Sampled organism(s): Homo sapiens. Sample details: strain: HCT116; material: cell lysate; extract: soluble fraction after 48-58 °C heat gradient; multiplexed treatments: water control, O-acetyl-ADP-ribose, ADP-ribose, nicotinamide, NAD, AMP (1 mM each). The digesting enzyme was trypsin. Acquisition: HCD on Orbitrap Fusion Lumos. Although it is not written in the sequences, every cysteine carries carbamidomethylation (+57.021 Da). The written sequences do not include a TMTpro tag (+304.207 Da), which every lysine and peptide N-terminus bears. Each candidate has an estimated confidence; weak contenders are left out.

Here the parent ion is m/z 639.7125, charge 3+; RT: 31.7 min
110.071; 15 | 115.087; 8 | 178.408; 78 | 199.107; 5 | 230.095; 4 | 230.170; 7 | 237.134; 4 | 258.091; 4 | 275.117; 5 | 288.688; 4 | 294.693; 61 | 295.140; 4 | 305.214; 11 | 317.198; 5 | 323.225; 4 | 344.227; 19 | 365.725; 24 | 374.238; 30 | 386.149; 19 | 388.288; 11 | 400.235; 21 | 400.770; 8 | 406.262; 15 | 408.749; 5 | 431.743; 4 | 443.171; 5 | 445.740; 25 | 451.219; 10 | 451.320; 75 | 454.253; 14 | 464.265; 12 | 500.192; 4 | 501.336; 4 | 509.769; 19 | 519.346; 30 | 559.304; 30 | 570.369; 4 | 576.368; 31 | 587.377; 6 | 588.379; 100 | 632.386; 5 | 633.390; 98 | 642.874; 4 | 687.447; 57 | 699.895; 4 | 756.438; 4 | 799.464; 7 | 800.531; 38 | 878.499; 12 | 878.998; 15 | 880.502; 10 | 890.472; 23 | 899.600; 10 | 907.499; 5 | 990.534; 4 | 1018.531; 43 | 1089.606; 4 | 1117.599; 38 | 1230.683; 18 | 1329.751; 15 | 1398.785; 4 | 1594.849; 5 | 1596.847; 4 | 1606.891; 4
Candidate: TIGGPCQVIVHK
Confidence in the match: 0.99
Monoisotopic mass: 1916.1163 Da | Mass error: -0.3 ppm | Explained intensity: 66% | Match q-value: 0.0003 | Protein: Glycerophosphocholine phosphodiesterase GPCPD1 (GPCPD1, Q9NPB8) | Protein's organism: Homo sapiens
Peak annotations: 451.320 y1 +K; 588.379 y2 +H; 294.693 y2 2+; 687.447 y3 +V; 344.227 y3 2+; 800.531 y4 +I; 400.770 y4 2+; 899.600 y5 +V; 642.874 y8 2+ +PCQ; 1398.785 y10 +GG; 699.895 y10 2+; 756.438 y11 2+ +I; 406.262 b1 +T; 519.346 b2 +I; 576.368 b3 +G; 633.390 b4 +G; 890.472 b6 +PC; 1018.531 b7 +Q; 1117.599 b8 +V; 1230.683 b9 +I; 1329.751 b10 +V; 570.369 y2-H2O; 501.336 b2-H2O; 990.534 a7; 1089.606 a8; 230.095 internal PC-CO; 237.134 internal VH; 258.091 internal PC; 386.149 internal PCQ; 443.171 internal GPCQ; 110.071 imm(H); 305.214 cleaved tag